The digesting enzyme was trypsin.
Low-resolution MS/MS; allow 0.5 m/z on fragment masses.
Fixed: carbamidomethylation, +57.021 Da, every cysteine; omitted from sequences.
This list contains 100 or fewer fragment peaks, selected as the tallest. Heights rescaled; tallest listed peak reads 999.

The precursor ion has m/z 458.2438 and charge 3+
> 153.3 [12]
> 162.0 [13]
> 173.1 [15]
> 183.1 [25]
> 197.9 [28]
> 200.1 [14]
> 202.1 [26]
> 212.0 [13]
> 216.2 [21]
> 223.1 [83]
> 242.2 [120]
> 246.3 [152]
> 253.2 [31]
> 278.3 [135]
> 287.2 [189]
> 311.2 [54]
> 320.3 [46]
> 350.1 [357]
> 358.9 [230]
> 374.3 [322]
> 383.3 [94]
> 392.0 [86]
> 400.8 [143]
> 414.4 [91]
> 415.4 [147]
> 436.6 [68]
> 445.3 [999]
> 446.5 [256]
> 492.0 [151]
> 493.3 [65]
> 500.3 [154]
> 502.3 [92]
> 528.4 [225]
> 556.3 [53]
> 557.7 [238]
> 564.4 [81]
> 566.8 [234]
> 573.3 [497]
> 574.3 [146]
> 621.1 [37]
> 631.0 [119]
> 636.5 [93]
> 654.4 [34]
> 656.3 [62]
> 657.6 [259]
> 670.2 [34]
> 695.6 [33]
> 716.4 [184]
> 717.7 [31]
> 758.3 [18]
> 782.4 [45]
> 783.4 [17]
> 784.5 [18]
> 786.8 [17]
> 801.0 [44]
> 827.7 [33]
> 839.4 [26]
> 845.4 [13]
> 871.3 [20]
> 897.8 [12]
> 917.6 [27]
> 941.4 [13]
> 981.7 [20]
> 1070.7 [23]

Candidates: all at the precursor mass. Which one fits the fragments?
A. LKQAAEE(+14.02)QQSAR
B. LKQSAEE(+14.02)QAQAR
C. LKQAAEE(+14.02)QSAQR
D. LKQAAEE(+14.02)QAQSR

The answer is B, LKQSAEE(+14.02)QAQAR. Series b and y, matched ions: 5 for A, 16 for B, 6 for C and 5 for D.

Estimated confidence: highly likely
Fragment matches:
  246.3 y2
  374.3 y3
  445.3 y4
  223.1 y4^2
  573.3 y5
  287.2 y5^2
  716.4 y6
  358.9 y6^2
  502.3 y9^2
  242.2 b2
  528.4 b5
  657.6 b6
  400.8 b7^2
  564.4 b10^2
  556.3 y5-NH3
  414.4 y7-H2O^2
  493.3 y9-H2O^2
  320.3 b6-H2O^2
  782.4 b7-H2O
  392.0 b7-H2O^2
  350.1 y6-H2O^2 or y6-NH3^2
  500.3 b9^2 or a5
  446.5 y4+i
  574.3 y5+i